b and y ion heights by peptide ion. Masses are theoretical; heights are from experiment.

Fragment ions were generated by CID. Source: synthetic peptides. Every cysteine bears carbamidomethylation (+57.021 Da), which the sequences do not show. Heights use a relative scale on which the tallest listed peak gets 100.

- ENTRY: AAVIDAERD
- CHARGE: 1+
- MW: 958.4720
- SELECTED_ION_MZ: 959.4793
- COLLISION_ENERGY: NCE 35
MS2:
(290.146) 9.0 y2 | (419.188) 2.0 y3 | (470.261) 2.0 b5 | (490.226) 100.0 y4
(541.298) 3.0 b6 | (605.253) 7.0 y5 | (670.341) 5.0 b7 | (718.337) 3.0 y6
(817.405) 4.0 y7 | (826.442) 67.0 b8 | (888.442) 2.0 y8

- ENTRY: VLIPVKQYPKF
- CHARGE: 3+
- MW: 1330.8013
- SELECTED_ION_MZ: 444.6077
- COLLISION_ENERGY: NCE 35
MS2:
(166.086) 2.0 y1 | (213.160) 19.0 b2 | (326.244) 7.0 b3 | (391.234) 3.0 y3
(405.729) 2.0 y6^2 | (423.297) 2.0 b4 | (503.790) 100.0 y8^2 | (522.365) 1.0 b5
(554.297) 4.0 y4 | (560.332) 83.0 y9^2 | (583.868) 3.0 b10^2 | (616.874) 11.0 y10^2

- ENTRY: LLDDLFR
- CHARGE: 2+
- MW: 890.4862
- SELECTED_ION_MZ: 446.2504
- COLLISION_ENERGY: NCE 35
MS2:
(227.175) 25.0 b2 | (322.187) 5.0 y2 | (342.202) 4.0 b3 | (435.271) 4.0 y3
(457.229) 2.0 b4 | (550.298) 6.0 y4 | (570.313) 2.0 b5 | (665.325) 100.0 y5
(717.382) 1.0 b6 | (778.409) 6.0 y6

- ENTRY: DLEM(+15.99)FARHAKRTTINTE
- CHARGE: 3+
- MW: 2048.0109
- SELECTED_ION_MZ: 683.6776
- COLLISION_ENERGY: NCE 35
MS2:
(229.118) 8.3 b2 | (249.108) 11.1 y2 | (358.161) 5.6 b3 | (440.205) 5.6 b7^2
(505.196) 5.6 b4 | (508.735) 13.9 b8^2 | (517.285) 11.1 y9^2 | (544.253) 19.4 b9^2
(577.283) 8.3 y5 | (585.815) 11.1 y10^2 | (608.301) 19.4 b10^2 | (652.265) 27.8 b5
(663.865) 30.6 y11^2 | (699.384) 11.1 y12^2 | (723.302) 5.6 b6 | (736.875) 2.8 b12^2
(772.918) 25.0 y13^2 | (787.399) 11.1 b13^2 | (834.432) 11.1 y7 | (843.941) 52.8 b14^2
(846.436) 25.0 y14^2 | (879.403) 41.7 b7 | (900.962) 100.0 b15^2 | (910.957) 44.4 y15^2
(951.486) 30.6 b16^2 | (962.527) 8.3 y8 | (1016.462) 5.6 b8 | (1033.564) 5.6 y9

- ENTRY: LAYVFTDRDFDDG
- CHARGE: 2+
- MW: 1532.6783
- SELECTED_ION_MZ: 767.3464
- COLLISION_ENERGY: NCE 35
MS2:
(306.093) 8.0 y3 | (348.192) 23.0 b3 | (362.648) 3.0 y6^2 | (420.162) 3.0 y7^2
(447.260) 23.0 b4 | (453.162) 7.0 y4 | (483.756) 2.0 b8^2 | (541.269) 9.0 b9^2
(544.220) 2.0 y9^2 | (568.189) 6.0 y5 | (593.754) 3.0 y10^2 | (594.329) 18.0 b5
(614.803) 12.0 b10^2 | (672.317) 70.0 b11^2 | (675.286) 44.0 y11^2 | (695.376) 10.0 b6
(710.804) 11.0 y12^2 | (724.290) 15.0 y6 | (729.830) 73.0 b12^2 | (810.403) 7.0 b7
(839.317) 23.0 y7 | (940.364) 54.0 y8 | (966.504) 22.0 b8 | (1081.531) 18.0 b9
(1087.433) 100.0 y9 | (1186.501) 24.0 y10 | (1228.600) 39.0 b10 | (1343.627) 11.0 b11
(1349.564) 13.0 y11 | (1420.602) 1.0 y12

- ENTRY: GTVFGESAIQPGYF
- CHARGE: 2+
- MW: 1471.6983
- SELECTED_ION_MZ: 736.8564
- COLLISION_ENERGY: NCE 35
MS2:
(329.150) 4.0 y2 | (405.213) 2.0 b4 | (483.224) 97.0 y4 | (591.277) 18.0 b6
(611.282) 57.0 y5 | (678.309) 7.0 b7 | (724.366) 4.0 y6 | (749.346) 3.0 b8
(795.404) 8.0 y7 | (862.430) 49.0 b9 | (882.436) 27.0 y8 | (990.489) 100.0 b10
(1011.478) 1.0 y9 | (1068.500) 7.0 y10 | (1144.563) 3.0 b12 | (1215.568) 7.0 y11
(1307.627) 6.0 b13

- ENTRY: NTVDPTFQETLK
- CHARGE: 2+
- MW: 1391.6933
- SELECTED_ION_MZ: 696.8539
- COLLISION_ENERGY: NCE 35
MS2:
(216.098) 14.0 b2 | (315.166) 14.0 b3 | (361.245) 3.0 y3 | (430.193) 30.0 b4
(433.735) 1.0 y7^2 | (482.261) 11.0 y8^2 | (490.287) 4.0 y4 | (527.246) 1.0 b5
(539.774) 2.0 y9^2 | (589.309) 7.0 y10^2 | (618.346) 7.0 y5 | (628.294) 2.0 b6
(639.832) 6.0 y11^2 | (765.414) 4.0 y6 | (775.362) 4.0 b7 | (866.462) 3.0 y7
(903.421) 3.0 b8 | (963.515) 88.0 y8 | (1032.463) 1.0 b9 | (1078.542) 100.0 y9
(1133.511) 3.0 b10 | (1177.610) 36.0 y10 | (1246.595) 2.0 b11